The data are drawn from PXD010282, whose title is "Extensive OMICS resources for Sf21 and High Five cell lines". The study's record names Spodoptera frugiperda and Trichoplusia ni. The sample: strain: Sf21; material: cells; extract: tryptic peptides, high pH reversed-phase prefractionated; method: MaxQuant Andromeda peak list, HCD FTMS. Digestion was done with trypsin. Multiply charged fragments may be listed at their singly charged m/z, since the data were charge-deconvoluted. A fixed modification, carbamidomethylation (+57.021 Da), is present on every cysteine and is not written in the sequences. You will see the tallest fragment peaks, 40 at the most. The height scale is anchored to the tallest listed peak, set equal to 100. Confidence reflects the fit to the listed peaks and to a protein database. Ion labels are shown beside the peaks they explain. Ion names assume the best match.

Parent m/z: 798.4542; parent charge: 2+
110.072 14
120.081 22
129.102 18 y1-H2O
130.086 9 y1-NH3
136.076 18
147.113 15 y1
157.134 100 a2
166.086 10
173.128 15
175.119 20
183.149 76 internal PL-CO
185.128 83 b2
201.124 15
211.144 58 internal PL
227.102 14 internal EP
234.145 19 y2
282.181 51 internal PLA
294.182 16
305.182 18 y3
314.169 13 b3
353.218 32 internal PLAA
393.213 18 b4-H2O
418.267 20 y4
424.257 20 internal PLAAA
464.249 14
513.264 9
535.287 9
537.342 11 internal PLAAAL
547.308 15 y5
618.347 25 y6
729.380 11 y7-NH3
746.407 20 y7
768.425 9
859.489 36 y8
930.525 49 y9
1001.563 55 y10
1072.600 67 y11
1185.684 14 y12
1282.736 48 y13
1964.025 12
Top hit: ALEPLAAALQAELASK [99%]
Calculated monoisotopic mass: 1594.8930 Da
Explained intensity: 83%
Bonds covered: 14 of 15
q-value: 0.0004
Order not shown by the fragments: A1-L2